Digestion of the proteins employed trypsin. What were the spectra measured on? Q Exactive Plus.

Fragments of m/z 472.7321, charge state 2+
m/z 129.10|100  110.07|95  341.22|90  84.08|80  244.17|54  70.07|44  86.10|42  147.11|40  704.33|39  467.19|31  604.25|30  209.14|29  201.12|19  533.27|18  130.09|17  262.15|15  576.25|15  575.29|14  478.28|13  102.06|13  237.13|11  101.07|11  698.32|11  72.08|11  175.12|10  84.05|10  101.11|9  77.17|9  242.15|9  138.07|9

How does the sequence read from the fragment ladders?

The precursor at m/z 472.7321 with charge 2+ has a neutral mass of 943.450 Da.

y series | from C-terminus | start H2O + H+ (19.018):
y1 147.11: +128.09 = K
y2 244.17: +97.06 = P
y3 341.22: +97.05 = P
y4 478.28: +137.06 = H
Last y -> MH+ (whole peptide): 466.18 = a gap of unknown composition

Starting from a proton (1.007), the b series reads from the N-terminus:
b2 237.13: +236.12 = a gap that fits H + V (order open)
b4 467.19: +230.06 = maybe D + D
b5 604.25: +137.06 = H
From the last b ion up to MH+ less water: 322.20 = a gap of unknown composition

Reading, N- to C-terminus: [gap 236.12][gap 230.06]HPPK (unresolved stretches are given as masses).

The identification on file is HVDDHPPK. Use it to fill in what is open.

The gap of 236.12 is HV, calculated 236.127.
The gap of 230.06 is DD, calculated 230.054.
Its calculated mass is 943.451 Da, and the precursor gives 943.450.

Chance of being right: 99%
Ions assigned:
- 70.07: imm P
- 72.08: imm V
- 84.08: imm K-NH3
- 101.11: imm K
- 110.07: imm H
- 129.10: y1-H2O
- 130.09: y1-NH3
- 147.11: y1
- 209.14: a2
- 237.13: b2
- 244.17: y2
- 341.22: y3
- 467.19: b4
- 478.28: y4
- 575.29: y5-H2O
- 576.25: a5
- 604.25: b5